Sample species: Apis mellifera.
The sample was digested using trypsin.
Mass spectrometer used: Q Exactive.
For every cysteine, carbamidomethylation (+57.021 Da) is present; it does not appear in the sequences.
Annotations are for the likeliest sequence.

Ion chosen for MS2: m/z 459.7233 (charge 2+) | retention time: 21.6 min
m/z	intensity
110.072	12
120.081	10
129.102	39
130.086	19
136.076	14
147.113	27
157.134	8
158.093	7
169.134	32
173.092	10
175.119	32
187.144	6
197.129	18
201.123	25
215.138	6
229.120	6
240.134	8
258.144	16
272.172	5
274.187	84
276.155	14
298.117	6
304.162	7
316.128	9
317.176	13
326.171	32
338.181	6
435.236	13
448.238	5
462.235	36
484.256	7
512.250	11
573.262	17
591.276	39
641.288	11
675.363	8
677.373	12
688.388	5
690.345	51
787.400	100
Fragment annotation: 147.113 = y1 +K, 276.155 = y2 +E, 462.235 = y3 +W, 591.276 = y4 +E, 690.345 = y5 +V, 787.400 = y6 +P, 129.102 = y1-H2O, 130.086 = y1-NH3, 258.144 = y2-H2O, 573.262 = y4-H2O, 169.134 = internal PV-CO, 197.129 = internal PV, 201.123 = internal VE-CO, 229.120 = internal VE, 298.117 = internal EW-H2O, 316.128 = internal EW, 326.171 = internal PVE, 512.250 = internal PVEW, 641.288 = internal PVEWE
Top candidate: MPVEWEK
P(correct): 0.99
Alternatives: none
Modified residues: none
Chemical formula: C42H63N9O12S
Calculated monoisotopic mass: 917.4317 Da
Mass error: +0.4 ppm
Share of listed intensity explained: 64%
Bonds covered: 6 of 6
Protein's organism: Apis mellifera
Observed mass: 917.432 Da